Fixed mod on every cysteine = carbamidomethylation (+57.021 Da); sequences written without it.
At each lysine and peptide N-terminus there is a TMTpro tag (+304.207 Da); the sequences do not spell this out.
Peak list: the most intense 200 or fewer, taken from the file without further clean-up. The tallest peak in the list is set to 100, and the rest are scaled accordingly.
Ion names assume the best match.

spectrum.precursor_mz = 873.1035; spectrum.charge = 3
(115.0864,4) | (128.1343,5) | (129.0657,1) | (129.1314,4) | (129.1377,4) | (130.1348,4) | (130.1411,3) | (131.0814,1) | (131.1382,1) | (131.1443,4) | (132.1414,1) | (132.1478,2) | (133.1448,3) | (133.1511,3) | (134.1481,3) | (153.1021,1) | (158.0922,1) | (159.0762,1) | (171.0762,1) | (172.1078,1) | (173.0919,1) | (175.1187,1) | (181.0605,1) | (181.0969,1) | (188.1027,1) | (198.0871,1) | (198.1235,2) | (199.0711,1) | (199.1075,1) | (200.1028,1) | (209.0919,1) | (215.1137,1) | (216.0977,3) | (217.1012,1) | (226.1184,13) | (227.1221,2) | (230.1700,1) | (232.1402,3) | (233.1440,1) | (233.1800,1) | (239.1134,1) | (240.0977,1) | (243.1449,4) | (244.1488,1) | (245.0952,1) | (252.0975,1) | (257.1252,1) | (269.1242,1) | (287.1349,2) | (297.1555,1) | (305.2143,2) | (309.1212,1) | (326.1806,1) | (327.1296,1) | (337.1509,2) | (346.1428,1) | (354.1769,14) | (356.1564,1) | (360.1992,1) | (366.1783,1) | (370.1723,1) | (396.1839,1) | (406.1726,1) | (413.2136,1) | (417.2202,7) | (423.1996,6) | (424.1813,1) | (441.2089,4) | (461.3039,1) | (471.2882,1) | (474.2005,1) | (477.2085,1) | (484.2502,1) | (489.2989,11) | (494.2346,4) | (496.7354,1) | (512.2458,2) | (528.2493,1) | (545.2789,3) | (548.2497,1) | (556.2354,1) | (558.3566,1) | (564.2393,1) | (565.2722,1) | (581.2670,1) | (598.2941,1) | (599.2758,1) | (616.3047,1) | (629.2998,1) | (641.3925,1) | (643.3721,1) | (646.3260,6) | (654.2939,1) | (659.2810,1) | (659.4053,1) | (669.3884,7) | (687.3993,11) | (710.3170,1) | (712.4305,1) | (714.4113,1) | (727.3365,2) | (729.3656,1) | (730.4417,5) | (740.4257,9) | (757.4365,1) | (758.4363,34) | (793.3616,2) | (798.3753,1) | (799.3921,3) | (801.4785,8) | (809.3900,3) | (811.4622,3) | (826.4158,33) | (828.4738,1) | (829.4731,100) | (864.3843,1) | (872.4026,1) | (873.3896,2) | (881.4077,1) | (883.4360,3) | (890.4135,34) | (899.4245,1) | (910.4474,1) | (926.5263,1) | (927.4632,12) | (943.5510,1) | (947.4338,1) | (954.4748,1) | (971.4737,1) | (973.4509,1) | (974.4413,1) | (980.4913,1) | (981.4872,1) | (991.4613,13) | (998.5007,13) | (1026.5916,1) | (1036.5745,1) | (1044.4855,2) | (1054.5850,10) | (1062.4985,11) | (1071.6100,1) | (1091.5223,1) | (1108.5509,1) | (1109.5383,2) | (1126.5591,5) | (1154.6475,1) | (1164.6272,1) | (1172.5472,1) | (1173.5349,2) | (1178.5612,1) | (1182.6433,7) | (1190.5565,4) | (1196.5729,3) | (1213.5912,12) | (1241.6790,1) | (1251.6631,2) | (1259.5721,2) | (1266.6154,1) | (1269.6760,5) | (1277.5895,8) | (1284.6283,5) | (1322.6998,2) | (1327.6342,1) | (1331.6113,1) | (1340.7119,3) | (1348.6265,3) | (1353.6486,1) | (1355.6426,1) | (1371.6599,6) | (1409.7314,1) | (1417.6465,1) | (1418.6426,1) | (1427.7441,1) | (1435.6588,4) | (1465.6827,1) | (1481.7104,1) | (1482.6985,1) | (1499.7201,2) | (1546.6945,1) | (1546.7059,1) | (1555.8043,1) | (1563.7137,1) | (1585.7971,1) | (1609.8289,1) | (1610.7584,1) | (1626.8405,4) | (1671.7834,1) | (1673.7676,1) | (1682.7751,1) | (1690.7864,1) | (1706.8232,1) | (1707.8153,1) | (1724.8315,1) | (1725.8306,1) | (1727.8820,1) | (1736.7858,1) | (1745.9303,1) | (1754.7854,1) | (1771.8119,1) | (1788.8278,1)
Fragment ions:
128.13: tag reporter
129.13: tag reporter
129.14: tag reporter
130.13: tag reporter
130.14: tag reporter
131.08: SA-CO internal
131.14: tag reporter
131.14: tag reporter
132.14: tag reporter
132.15: tag reporter
133.14: tag reporter
133.15: tag reporter
134.15: tag reporter
158.09: y1-NH3
159.08: SA internal
172.11: QA-CO internal
173.09: TA internal
175.12: y1
181.10: PT-H2O internal
188.10: QS-CO internal
198.09: QS-H2O internal
198.12: PQ-CO internal
199.11: PT internal
200.10: QA internal
215.11: y2-NH3
216.10: QS internal
217.10: PM(ox)-CO internal
226.12: PQ internal
227.12: PQ internal isotope
232.14: y2
233.14: y2 isotope
245.10: PM(ox) internal
257.13: QQ internal
269.12: QSA-H2O internal
287.13: QSA internal
297.16: APQ internal
305.21: intact tag
346.14: TPM(ox) internal
354.18: PQQ internal
360.20: y3
417.22: y4
441.21: PQQS internal
461.30: a2
471.29: b2-H2O
474.20: PM(ox)TQ internal
489.30: b2
512.25: PQQSA internal
528.25: y5-NH3
545.28: y5
558.36: a3
599.28: PQQSAS internal
629.30: y6-NH3
646.33: y6
659.28: PM(ox)TQGQ internal
659.41: a4
669.39: b4-H2O
687.40: b4
729.37: y7-CH4SO
730.44: a5
740.43: b5-H2O
758.44: b5
793.36: y7
801.48: a6
811.46: b6-H2O
826.42: y8-CH4SO
829.47: b6
890.41: y8
926.53: b7
927.46: y9-CH4SO
973.45: y9-H2O
974.44: y9-NH3
991.46: y9
998.50: y10-CH4SO
1026.59: a8
1036.57: b8-H2O
1044.49: y10-H2O
1054.59: b8
1062.50: y10
1126.56: y11-CH4SO
1154.65: a9
1164.63: b9-H2O
1172.55: y11-H2O
1173.53: y11-NH3
1182.64: b9
1190.56: y11
1213.59: y12-CH4SO
1241.68: a10
1251.66: b10-H2O
1259.57: y12-H2O
1269.68: b10
1277.59: y12
1284.63: y13-CH4SO
1322.70: b11-H2O
1331.61: y13-NH3
1340.71: b11
1348.63: y13
1371.66: y14-CH4SO
1409.73: b12-H2O
1417.65: y14-H2O
1418.64: y14-NH3
1427.74: b12
1435.66: y14
1499.72: y15-CH4SO
1546.69: y15-NH3
1555.80: b13
1563.71: y15
1626.84: b14
1673.77: y16-H2O
1724.83: y17-CH4SO
1725.83: y17-CH4SO isotope
1727.88: b15
1771.81: y17-NH3
1788.83: y17
Putative peptide: PSPTAAPQQSASQATPM(ox)TQGQGR [95%]
Modifications: oxidation on M17
Molecular formula: C101[13C]7H178N32[15N]2O39S
Theoretical neutral mass: 2616.2887 Da
Precursor error: +0.0 ppm
Share of listed intensity explained: 86%
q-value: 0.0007
Neutral mass: 2616.289 Da
Peptide ends: one end was not made by the enzyme

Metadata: Sample species: Rattus norvegicus. Sample conditions: material: hippocampus; time: aged (70 weeks old at start); tmt mix: ethanol gavage and water gavage rats; fraction: 19. The protein sample was treated with trypsin for digestion. What were the spectra measured on? Q Exactive HF.